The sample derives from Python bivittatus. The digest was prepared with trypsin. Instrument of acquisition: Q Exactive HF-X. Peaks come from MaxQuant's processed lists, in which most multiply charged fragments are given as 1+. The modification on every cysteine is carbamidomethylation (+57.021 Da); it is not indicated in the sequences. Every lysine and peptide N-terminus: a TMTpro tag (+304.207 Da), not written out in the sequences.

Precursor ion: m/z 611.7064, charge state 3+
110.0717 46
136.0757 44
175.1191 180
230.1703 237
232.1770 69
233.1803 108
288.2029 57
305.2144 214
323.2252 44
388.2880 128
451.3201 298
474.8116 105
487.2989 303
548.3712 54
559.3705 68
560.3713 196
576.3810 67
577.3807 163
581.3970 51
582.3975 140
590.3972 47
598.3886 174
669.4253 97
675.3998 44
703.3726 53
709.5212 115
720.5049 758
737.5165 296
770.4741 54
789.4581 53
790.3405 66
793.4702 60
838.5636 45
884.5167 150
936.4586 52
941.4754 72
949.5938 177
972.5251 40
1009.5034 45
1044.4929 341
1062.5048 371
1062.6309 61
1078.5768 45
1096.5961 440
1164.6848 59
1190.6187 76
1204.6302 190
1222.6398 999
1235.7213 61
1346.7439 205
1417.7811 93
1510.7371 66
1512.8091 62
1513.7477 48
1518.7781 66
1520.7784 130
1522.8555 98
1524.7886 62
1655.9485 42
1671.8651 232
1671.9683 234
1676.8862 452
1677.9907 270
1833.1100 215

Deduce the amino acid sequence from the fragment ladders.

The uncharged mass of the precursor at m/z 611.7064 (3+) is 1832.097 Da.

y ladder as read from the C-terminus, with water plus a proton (19.018) as the base:
y1 451.3201: +432.3023 = K(+304.21)
y2 598.3886: +147.0685 = F
y3 669.4253: +71.0367 = A
y4 770.4741: +101.0488 = T
y5 884.5167: +114.0426 = N
y7 1096.5961: +212.0794 = possibly D + P (order not shown)
Step from the last y ion to MH+: 736.51 = K(+304.21) with the terminal +304.21

The b ladder begins at 1.007 (a proton) and is read from the N-terminus:
b1 737.5165: +736.5092 = K(+304.21) with the terminal +304.21
b3 949.5938: +212.0773 = possibly D + P (order not shown)
b5 1164.6848: +215.0910 = possibly N + T, or Q + S (order not shown)
b6 1235.7213: +71.0365 = A
From the last b ion to the whole peptide (MH+ - H2O): 579.37 = possibly F + K(+304.21) (order not shown)

These steps get as far as K[212.0773]NTAFK, leaving the gaps open.

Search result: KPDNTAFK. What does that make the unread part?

212.0773: PD, 212.080 by calculation
Its calculated mass is 1832.098 Da, and the precursor gives 1832.097.

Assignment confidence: almost certain
Fragment matches:
305.2144: intact tag
451.3201: y1
598.3886: y2
669.4253: y3
709.5212: a1
737.5165: b1
770.4741: y4
884.5167: y5
949.5938: b3
1078.5768: y7-H2O
1096.5961: y7
1164.6848: b5
1235.7213: b6
1833.1100: prec